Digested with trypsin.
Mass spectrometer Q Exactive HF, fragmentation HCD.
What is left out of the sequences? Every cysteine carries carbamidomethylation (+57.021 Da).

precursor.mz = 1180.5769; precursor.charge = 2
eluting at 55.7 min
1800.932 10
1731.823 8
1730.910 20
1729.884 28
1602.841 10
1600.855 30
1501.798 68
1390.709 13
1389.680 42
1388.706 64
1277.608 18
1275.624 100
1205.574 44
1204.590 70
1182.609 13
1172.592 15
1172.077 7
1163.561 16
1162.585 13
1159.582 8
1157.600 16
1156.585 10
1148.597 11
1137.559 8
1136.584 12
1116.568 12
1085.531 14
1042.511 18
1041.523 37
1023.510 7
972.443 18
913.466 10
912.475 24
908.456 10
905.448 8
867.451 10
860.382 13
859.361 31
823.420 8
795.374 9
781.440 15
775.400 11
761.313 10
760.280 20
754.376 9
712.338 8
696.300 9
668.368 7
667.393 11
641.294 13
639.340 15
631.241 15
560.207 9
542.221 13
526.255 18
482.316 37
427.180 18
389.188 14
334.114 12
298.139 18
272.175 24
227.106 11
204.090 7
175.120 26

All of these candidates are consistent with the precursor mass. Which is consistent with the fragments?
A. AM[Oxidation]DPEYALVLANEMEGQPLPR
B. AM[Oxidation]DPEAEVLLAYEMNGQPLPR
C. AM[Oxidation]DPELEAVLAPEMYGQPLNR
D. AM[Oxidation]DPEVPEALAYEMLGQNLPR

Final answer: B, AM[Oxidation]DPEAEVLLAYEMNGQPLPR.

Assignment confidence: very strong, 99%
Fragment annotation: y11 at 1275.624, y10 at 1204.590, y13 at 1501.798, y12 at 1388.706, y4 at 482.316, y9 at 1041.523, b8 at 859.361, y14 at 1600.855, y15 at 1729.884, y1 at 175.120, y2 at 272.175, y8 at 912.475, b7 at 760.280, int. PEAEV at 526.255, b9 at 972.443, y7 at 781.440, b6 at 631.241, int. PEAEVL at 639.340, b10 at 1085.531, b3 at 334.114, y6 at 667.393, int. PE at 227.106, y16 at 1800.932, b11 at 1156.585, b5 at 560.207, y9-H2O at 1023.510, p-NH3++ at 1172.077